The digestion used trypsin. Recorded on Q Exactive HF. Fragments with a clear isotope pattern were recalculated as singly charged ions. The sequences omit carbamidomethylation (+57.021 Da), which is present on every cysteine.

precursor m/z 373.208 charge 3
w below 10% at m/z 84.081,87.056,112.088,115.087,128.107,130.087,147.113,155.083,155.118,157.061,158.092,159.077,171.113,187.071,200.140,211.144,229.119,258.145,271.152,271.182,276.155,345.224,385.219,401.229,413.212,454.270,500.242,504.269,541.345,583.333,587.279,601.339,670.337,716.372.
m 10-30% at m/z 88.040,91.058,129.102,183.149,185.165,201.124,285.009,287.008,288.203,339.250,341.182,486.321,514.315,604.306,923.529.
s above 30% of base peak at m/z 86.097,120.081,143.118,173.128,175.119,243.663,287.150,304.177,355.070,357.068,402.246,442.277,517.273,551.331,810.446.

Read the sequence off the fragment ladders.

Precursor m/z 373.208, charge 3+, neutral mass 1116.602 Da.

From a start of water plus a proton (19.018), the y ions read from the C-terminal end:
y1 175.119: +156.101 = R
y2 288.203: +113.084 = L/I
y3 402.246: +114.043 = N
y4 517.273: +115.027 = D
y5 604.306: +87.033 = S
Remainder from the last y ion to MH+: 513.30 = a gap (residues unknown)

b series, reading in from the N-terminus, initial value a proton (1.007):
b2 304.177: +303.170 = tentatively F + R, order unknown
b3 401.229: +97.052 = P
b4 514.315: +113.086 = L/I
b5 601.339: +87.024 = S
b6 716.372: +115.033 = D
From the last b ion up to MH+ less water: 383.23 = a gap (residues unknown)

Together the steps give (303.170 Da)PLSDNLR, with each open stretch written as its mass. Each L may be isoleucine.

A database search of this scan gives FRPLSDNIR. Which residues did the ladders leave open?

FR weighs 303.170, for the gap of 303.170.
The peptide's calculated mass is 1116.604 Da.

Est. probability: 0.99
Interpreted peaks: 86.097 = imm(L/I); 87.056 = imm(N); 88.040 = imm(D); 112.088 = imm(R-NH3); 120.081 = imm(F); 158.092 = y1-NH3+; 175.119 = y1+; 287.150 = b2-NH3+; 288.203 = y2+; 304.177 = b2+; 385.219 = y3-NH3+; 401.229 = b3+; 402.246 = y3+; 486.321 = a4+; 500.242 = y4-NH3+; 514.315 = b4+; 517.273 = y4+; 583.333 = b5-H2O+; 587.279 = y5-NH3+; 601.339 = b5+; 604.306 = y5+; 716.372 = b6+